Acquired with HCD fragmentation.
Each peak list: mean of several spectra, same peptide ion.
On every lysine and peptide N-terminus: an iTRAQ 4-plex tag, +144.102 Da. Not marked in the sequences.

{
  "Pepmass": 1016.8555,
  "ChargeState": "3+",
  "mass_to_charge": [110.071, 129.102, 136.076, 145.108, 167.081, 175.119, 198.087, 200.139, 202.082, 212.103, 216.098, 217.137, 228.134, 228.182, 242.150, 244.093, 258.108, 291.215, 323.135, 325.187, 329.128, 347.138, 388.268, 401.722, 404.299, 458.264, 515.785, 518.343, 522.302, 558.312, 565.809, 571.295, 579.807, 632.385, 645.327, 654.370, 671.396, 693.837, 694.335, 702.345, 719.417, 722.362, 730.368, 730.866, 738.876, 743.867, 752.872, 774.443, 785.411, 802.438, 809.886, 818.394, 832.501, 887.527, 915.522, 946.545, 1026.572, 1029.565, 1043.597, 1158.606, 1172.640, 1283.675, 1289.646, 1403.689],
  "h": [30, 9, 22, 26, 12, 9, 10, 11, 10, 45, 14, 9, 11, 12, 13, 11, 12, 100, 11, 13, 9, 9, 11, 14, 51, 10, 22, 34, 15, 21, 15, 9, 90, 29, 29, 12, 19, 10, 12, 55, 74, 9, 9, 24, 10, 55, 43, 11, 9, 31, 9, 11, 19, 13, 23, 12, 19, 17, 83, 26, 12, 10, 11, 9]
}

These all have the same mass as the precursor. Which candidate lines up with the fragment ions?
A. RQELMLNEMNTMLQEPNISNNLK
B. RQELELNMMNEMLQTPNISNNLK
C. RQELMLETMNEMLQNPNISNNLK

Which one? A, RQELMLNEMNTMLQEPNISNNLK.

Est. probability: 0.99
Fragment matches: 291.215 y1 | 404.299 y2 | 518.343 y3 | 632.385 y4 | 719.417 y5 | 832.501 y6 | 946.545 y7 | 1043.597 y8 | 522.302 y8^2 | 1172.640 y9 | 558.312 b3 | 671.396 b4 | 802.438 b5 | 401.722 b5^2 | 915.522 b6 | 458.264 b6^2 | 1029.565 b7 | 1158.606 b8 | 579.807 b8^2 | 1289.646 b9 | 645.327 b9^2 | 1403.689 b10 | 702.345 b10^2 | 752.872 b11^2 | 818.394 b12^2 | 1026.572 y8-NH3 | 1283.675 y10-NH3 | 654.370 b4-NH3 | 785.411 b5-NH3 | 571.295 b8-NH3^2 | 693.837 b10-NH3^2 | 743.867 b11-H2O^2 | 809.886 b12-NH3^2 | 774.443 a5 | 887.527 a6 | 198.087 int. NT-H2O | 200.139 int. LN-CO | 202.082 int. SN | 212.103 int. PN | 216.098 int. NT | 228.134 int. LN | 242.150 int. LQ | 244.093 int. NE | 258.108 int. QE | 325.187 int. PNI | 329.128 int. MNT-H2O | 347.138 int. MNT | 145.108 whole tag | 694.335 b10-NH3^2 13C